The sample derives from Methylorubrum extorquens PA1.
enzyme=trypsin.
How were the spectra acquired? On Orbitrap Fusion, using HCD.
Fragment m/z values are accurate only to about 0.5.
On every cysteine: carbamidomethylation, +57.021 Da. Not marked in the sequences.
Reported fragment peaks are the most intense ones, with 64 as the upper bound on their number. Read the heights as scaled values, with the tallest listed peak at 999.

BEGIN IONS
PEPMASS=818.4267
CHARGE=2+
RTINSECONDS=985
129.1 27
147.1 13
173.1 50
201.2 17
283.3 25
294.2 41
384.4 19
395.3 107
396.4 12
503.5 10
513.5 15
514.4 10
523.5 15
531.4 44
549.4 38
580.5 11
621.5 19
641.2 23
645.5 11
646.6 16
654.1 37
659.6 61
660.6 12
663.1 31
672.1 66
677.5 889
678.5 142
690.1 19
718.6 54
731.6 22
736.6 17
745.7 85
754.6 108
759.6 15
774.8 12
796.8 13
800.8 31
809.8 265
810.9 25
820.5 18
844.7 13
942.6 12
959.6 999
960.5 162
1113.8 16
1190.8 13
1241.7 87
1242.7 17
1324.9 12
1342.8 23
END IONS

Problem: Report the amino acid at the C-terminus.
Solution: The residue is lysine (K).

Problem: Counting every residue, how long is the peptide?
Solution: It has 16 residues.

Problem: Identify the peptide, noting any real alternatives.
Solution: SIGSTGGRQDPGKTFK
Match confidence: confident

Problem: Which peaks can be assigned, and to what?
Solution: y2 294.2, y3 395.3, y5 580.5, y6 677.5, y14++ 718.6, b10 959.6, b13 1241.7, b14 1342.8, b14++ 672.1, b15++ 745.7, y1-H2O 129.1, y6-H2O 659.6, a2 173.1, parent-H2O++ 809.8, y3 M+1 396.4, y6-H2O M+1 660.6, y6 M+1 678.5, b10 M+1 960.5, b13 M+1 1242.7

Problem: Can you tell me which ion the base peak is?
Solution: m/z 959.6 is assigned as b10, that is, the first 10 residues (SIGSTGGRQD), charge 1+.

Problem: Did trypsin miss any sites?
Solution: 2: after R8 and K13.